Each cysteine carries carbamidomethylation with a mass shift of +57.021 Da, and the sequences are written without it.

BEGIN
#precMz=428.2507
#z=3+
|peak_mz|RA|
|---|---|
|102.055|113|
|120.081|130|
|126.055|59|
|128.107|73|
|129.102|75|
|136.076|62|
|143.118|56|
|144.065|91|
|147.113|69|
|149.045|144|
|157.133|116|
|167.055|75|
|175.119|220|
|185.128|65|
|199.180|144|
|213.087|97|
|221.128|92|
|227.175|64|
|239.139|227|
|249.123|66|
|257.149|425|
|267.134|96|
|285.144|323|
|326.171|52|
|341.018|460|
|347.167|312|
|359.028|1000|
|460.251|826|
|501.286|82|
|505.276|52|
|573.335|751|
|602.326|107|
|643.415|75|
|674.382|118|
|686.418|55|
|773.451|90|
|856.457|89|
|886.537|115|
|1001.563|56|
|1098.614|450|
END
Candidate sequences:
* LAPDLVEEIKR [0.99]
Modified residues: none
Molecular formula: C57H99N15O18
Calculated mass: 1281.7293 Da
Precursor error: +0.8 ppm
Share of listed intensity explained: 19%
Backbone bonds with an ion: 6 of 10
Order not fixed by the main ion series: L1-A2, E7-K10
Peak assignments: y1 (175.119) | y5 (674.382) | y6 (773.451) | y7 (886.537) | y8 (1001.563) | y8^2 (501.286) | y9 (1098.614) | b2 (185.128) | a2 (157.133) | immonium E (102.055)

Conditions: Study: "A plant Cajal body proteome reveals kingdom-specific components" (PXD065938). Sample: Nicotiana benthamiana. Sample conditions: material: leaf nuclear fractions and isolated Cajal bodies; extract: fluorescence-activated sorted nuclei and particles, crosslink reversed; method: label-free, Orbitrap Exploris 480, top20 HCD; pooled peak list. The enzyme used for digestion was trypsin. Charge deconvolution was applied to those fragments whose charge was readable.